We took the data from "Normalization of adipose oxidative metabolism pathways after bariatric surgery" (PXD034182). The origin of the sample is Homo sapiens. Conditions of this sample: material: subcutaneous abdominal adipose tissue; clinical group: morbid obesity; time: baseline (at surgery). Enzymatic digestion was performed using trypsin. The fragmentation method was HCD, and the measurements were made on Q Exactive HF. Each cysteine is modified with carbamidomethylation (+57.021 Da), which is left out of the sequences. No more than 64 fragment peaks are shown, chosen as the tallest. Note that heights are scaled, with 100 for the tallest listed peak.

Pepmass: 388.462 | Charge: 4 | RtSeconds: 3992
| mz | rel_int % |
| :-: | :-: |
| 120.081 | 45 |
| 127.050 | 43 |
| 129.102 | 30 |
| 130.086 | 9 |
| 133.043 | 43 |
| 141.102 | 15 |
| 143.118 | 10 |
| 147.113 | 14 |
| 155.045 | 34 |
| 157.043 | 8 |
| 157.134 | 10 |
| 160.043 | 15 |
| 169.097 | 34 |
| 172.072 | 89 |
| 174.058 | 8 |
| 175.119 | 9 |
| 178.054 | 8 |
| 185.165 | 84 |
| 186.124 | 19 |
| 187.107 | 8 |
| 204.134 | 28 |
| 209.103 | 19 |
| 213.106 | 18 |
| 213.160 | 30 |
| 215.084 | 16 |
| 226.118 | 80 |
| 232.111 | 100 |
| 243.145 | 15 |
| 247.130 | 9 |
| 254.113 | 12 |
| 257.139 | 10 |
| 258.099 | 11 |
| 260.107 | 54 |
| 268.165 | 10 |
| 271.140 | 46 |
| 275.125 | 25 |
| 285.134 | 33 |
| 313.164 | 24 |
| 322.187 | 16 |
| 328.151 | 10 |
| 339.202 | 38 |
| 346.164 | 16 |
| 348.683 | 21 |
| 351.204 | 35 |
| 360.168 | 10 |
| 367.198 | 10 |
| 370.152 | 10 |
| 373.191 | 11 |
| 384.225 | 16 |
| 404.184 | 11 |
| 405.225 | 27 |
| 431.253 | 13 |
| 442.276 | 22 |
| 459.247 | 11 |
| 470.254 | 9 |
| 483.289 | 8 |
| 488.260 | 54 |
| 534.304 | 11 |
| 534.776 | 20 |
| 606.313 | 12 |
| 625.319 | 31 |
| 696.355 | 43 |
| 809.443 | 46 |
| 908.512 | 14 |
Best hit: GNVLVCVLAHHFGK (confidence 99%)
Modified residues: only the fixed ones | Monoisotopic mass: 1549.8188 Da | Share of listed intensity explained: 73% | Backbone bonds with an ion: 12 of 13 | Stretches of unproven order: G1-N2
Ion assignments: y1 +K = 147.113, y2 +G = 204.134, y3 +F = 351.204, y4 +H = 488.260, y5 +H = 625.319, y5 2+ = 313.164, y6 +A = 696.355, y6 2+ = 348.683, y7 +L = 809.443, y7 2+ = 405.225, y8 +V = 908.512, y9 2+ +C = 534.776, b2 +GN = 172.072, b3 +V = 271.140, b4 +L = 384.225, b5 +V = 483.289, y1-H2O = 129.102, y1-NH3 = 130.086, y2-H2O = 186.124, y2-NH3 = 187.107, y4-H2O = 470.254, b2-NH3 = 155.045, b3-NH3 = 254.113, b4-NH3 = 367.198, a3 = 243.145, VL-CO internal = 185.165, AH internal = 209.103, VL internal = 213.160, VC-CO internal = 232.111, HH-CO internal = 247.130, HF-CO internal = 257.139, VC internal = 260.107, HH internal = 275.125, HF internal = 285.134, LAH internal = 322.187, AHH internal = 346.164, LVC internal = 373.191, LAHH internal = 459.247, imm F = 120.081, imm C(cam) = 133.043